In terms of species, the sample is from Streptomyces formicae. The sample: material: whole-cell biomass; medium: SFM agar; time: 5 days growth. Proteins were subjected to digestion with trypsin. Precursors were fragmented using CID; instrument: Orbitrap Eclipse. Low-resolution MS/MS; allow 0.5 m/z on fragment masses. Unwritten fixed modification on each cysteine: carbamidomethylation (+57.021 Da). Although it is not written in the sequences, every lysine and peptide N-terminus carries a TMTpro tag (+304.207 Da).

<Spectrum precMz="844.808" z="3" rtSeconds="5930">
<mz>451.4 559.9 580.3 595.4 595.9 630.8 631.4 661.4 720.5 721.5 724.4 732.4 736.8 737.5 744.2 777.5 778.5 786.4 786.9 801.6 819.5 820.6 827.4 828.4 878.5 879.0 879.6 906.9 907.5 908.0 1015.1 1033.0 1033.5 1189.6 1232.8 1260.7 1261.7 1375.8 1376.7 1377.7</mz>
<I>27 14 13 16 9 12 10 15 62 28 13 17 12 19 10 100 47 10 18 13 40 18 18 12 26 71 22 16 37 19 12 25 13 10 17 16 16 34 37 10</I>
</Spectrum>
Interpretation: EWWQLAAADPVLAGPTAK
Confidence: 0.90
Modifications: only the fixed ones; Formula: C106[13C]14H184N24[15N]4O31; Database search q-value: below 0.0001; Protein: Putative methyltransferase (KY5_5399, A0A291QFW8); Position in protein: 197-214; Organism: Streptomyces formicae; Neutral mass: 2531.402 Da
Annotation: 451.4 (y1) | 559.9 (b6++) | 595.4 (b7++) | 630.8 (b8++) | 720.5 (y4) | 721.5 (y4 isotope) | 777.5 (y5) | 786.9 (b11++) | 878.5 (b13++) | 907.5 (b14++) | 1189.6 (b7) | 1232.8 (a8) | 1260.7 (b8) | 1261.7 (b8 isotope) | 1375.8 (b9)